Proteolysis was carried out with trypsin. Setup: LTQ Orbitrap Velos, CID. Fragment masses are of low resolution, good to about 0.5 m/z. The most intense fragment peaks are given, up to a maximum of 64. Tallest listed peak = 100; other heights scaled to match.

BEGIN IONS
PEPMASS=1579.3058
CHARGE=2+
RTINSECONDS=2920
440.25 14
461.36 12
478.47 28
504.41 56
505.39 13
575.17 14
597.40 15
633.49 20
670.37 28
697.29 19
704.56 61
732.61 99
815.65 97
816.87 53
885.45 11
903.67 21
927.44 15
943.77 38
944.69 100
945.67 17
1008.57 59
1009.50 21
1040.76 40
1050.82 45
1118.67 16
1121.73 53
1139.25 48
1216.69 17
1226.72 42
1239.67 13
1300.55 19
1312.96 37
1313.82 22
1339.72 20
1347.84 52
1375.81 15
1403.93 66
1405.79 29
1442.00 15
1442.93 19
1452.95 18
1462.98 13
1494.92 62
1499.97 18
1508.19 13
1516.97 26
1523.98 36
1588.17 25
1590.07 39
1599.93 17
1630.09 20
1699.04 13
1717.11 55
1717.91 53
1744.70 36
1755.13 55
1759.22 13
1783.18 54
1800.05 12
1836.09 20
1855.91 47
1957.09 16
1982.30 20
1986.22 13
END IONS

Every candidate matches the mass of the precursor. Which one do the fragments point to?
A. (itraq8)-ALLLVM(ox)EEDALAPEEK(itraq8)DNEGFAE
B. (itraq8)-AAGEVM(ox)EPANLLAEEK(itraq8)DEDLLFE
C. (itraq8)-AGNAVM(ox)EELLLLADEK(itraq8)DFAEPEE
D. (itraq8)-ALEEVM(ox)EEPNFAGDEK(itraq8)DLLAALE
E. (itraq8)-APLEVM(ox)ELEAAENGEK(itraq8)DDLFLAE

Best fit: B

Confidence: 99%
Identified fragments: 504.41 is b3, 505.39 is b3+i, 633.49 is b4, 732.61 is b5, 1008.57 is b7, 1009.50 is b7+i, 1312.96 is y8, 1313.82 is y8+i, 1403.93 is b11, 1442.00 is y9, 1499.97 is b12-NH3, 1516.97 is b12, 1588.17 is b13, 1699.04 is b14-H2O, 1717.11 is b14, 1717.91 is b14+i, 1755.13 is y12, 1982.30 is y14